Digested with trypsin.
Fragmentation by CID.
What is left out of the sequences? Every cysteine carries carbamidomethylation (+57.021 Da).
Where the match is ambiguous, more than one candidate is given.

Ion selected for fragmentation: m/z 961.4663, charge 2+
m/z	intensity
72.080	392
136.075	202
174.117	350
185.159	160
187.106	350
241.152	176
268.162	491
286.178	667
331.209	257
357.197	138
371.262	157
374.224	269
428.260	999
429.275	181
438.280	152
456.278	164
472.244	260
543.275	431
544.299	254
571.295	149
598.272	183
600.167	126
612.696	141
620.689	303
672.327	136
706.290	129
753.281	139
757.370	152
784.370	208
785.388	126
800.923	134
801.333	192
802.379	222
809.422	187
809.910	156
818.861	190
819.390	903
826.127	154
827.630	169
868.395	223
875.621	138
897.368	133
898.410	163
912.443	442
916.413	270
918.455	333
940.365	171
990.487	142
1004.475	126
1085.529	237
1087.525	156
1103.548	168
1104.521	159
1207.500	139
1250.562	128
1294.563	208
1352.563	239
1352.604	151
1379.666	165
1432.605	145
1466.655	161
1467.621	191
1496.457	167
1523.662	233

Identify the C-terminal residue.
Arginine, i.e. R.

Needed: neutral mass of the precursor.
M = (m/z − 1.00728) × 2 = 1920.918 Da.

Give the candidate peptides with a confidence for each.
VSVLGDGSSMAVFEDPGVR [confident, 99%]

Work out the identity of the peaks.
imm(V) = 72.080 | b2 = 187.106 | b3-H2O = 268.162 | b3 = 286.178 | y3 = 331.209 | y4 = 428.260 | b5 = 456.278 | y6 = 672.327 | b9-H2O = 784.370 | b9 = 802.379 | y7 = 819.390 | y8 = 918.455 | b11 = 1004.475 | b12-H2O = 1085.529 | b12 = 1103.548 | b14 = 1379.666 | y14 = 1466.655 | y15 = 1523.662

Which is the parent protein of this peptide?
Hydrolase (HFX_2561, I3R7N2), residues 196 to 214 (not unique: other genes encoding it, 1).

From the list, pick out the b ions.
b2, b3, b5, b9, b11, b12 and b14.